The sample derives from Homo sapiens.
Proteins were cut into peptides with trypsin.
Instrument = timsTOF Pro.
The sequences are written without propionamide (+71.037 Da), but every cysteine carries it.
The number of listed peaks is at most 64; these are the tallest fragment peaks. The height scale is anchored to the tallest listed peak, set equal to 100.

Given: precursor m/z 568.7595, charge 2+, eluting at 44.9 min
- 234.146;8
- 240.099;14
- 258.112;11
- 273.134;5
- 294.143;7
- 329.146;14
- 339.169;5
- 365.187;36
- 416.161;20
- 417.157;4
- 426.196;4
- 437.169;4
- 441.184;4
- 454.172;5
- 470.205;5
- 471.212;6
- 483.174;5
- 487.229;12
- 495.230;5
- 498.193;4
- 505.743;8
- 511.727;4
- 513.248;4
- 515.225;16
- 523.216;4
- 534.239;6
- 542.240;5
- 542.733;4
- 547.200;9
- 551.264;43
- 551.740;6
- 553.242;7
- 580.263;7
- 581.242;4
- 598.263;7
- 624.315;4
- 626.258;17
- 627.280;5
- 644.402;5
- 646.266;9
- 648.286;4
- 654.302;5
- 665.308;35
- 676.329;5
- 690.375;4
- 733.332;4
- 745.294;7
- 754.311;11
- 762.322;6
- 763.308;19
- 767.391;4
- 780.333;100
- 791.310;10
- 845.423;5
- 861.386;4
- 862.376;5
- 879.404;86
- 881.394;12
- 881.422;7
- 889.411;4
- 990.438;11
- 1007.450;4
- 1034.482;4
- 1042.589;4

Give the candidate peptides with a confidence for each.
EQVDNWMSK, probability 99%

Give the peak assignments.
y2+ at 234.146, b2-H2O+ at 240.099, b2+ at 258.112, int(VDN) at 329.146, b3-H2O+ at 339.169, y3+ at 365.187, y8-H2O++ at 495.230, int(VDNW) at 515.225, y4-NH3+ at 534.239, int(DNWM) at 547.200, y4+ at 551.264, y5-NH3+ at 648.286, y5+ at 665.308, b6-H2O+ at 754.311, y6-H2O+ at 762.322, y6-NH3+ at 763.308, y6+ at 780.333, y7-H2O+ at 861.386, y7-NH3+ at 862.376, y7+ at 879.404, y8-NH3+ at 990.438, y8+ at 1007.450

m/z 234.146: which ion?
Identity of m/z 234.146: y2+ - the last 2 residues (SK), charge 1+.

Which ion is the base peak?
What appears at m/z 780.333 is y6+, namely the last 6 residues (DNWMSK), charge 1+.

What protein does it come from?
Spectrin alpha chain, non-erythrocytic 1 (SPTAN1, Q13813), residues 477 to 485.